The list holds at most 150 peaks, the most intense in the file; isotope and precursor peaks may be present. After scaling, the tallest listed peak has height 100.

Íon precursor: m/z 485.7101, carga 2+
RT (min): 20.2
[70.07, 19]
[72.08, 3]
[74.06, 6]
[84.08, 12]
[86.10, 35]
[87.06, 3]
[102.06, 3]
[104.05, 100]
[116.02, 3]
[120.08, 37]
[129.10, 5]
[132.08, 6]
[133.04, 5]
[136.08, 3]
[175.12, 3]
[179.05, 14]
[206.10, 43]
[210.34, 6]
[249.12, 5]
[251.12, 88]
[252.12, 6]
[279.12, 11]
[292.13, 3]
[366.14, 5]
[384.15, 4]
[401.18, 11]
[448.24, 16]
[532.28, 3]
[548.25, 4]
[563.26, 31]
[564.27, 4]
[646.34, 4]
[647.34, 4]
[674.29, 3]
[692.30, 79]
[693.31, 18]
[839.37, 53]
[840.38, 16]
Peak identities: {"175.12": "y1", "692.30": "y5", "839.37": "y6", "279.12": "b2", "674.29": "y5-18", "251.12": "a2", "86.10": "imm L/I", "102.06": "imm E", "104.05": "imm M", "120.08": "imm F", "133.04": "imm C(cam)", "252.12": "a2 iso1", "693.31": "y5 iso1", "840.38": "y6 iso1"}
Proposed sequence: MFLEDC[Carbamidomethyl]R
Match probability: 60%
Next best: MFELDC[Carbamidomethyl]R, 15%; another sequence or form, 25%
The peaks leave doubt about the order of one residue pair.
Neutral mass: 969.406 Da

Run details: Proteins were subjected to digestion with trypsin. Instrument: Q Exactive; fragmentation: HCD.